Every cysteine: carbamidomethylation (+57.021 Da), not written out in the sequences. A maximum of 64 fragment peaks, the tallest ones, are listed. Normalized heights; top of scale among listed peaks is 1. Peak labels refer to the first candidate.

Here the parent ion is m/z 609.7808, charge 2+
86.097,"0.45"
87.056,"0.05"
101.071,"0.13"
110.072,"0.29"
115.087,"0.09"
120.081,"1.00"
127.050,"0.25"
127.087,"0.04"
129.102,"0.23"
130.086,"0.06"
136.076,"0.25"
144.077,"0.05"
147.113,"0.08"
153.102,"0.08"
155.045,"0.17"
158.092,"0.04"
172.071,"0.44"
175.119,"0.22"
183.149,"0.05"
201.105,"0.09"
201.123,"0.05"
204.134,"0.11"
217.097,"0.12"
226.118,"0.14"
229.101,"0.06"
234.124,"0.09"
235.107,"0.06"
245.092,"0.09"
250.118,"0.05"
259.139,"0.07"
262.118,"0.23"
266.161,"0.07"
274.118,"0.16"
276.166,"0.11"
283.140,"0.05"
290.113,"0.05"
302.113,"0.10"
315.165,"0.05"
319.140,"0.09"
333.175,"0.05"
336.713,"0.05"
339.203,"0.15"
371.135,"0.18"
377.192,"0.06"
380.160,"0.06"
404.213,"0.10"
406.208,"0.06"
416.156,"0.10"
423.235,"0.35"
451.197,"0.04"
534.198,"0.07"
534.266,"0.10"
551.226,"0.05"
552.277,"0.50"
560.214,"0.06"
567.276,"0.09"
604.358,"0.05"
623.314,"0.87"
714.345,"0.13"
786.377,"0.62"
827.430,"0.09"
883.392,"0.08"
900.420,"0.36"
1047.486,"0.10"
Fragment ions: 175.119 = y1 | 276.166 = y2 | 423.235 = y3 | 552.277 = y4 | 623.314 = y5 | 786.377 = y6 | 900.420 = y7 | 1047.486 = y8 | 172.071 = b2 | 319.140 = b3 | 158.092 = y1-NH3 | 259.139 = y2-NH3 | 406.208 = y3-NH3 | 534.266 = y4-H2O | 883.392 = y7-NH3 | 155.045 = b2-NH3 | 302.113 = b3-NH3 | 416.156 = b4-NH3 | 144.077 = a2 | 234.124 = internal-NF-CO | 235.107 = internal-YA | 262.118 = internal-NF | 87.056 = imm. N | 120.081 = imm. F | 136.076 = imm. Y
Top hit: GNFNYAEFTR (confidence 99%)
PTMs: none
Chemical formula: C55H75N15O17
Calculated mass: 1217.5465 Da
Matched intensity: 60%
Bond coverage: 8 of 9
Neutral mass: 1217.547 Da
Probable co-eluting peptide: HKPLQIGPQLFYAEGK, charge 3, m/z 609.34; its peaks: 147.113 = y1 | 204.134 = y2 | 266.161 = b2 | 333.175 = y3 | 404.213 = y4 | 567.276 = y5 | 604.358 = b5 | 714.345 = y6 | 827.430 = y7

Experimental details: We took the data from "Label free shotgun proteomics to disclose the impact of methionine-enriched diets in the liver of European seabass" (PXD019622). The sample was prepared from Dicentrarchus labrax. Sample details: material: liver; time: 85 days of feeding. The protease used was trypsin. Acquisition was done on Q Exactive.